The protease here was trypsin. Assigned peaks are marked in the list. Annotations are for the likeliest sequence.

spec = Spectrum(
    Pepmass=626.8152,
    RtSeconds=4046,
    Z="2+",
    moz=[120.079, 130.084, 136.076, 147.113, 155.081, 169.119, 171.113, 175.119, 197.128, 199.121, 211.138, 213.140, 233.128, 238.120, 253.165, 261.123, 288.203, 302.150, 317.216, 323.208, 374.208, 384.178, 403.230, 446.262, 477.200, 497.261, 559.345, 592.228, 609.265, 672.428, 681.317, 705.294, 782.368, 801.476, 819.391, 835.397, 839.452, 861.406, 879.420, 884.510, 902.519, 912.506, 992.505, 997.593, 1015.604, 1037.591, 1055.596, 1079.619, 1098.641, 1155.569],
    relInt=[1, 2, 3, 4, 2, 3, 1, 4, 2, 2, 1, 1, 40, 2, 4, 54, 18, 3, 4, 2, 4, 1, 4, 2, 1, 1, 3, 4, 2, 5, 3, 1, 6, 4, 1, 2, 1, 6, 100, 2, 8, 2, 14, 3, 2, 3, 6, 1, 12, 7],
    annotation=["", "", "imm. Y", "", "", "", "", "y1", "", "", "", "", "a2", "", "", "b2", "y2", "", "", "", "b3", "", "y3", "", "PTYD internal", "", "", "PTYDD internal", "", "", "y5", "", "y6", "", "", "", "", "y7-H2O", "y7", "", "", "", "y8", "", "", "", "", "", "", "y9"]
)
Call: PYIPTYDDLR
Estimated confidence: 0.99
Mods: none
Elemental formula: C58H85N13O18
Calculated monoisotopic mass: 1251.6136 Da
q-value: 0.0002
Measured neutral mass: 1251.616 Da
Order taken from the database: Y6-D7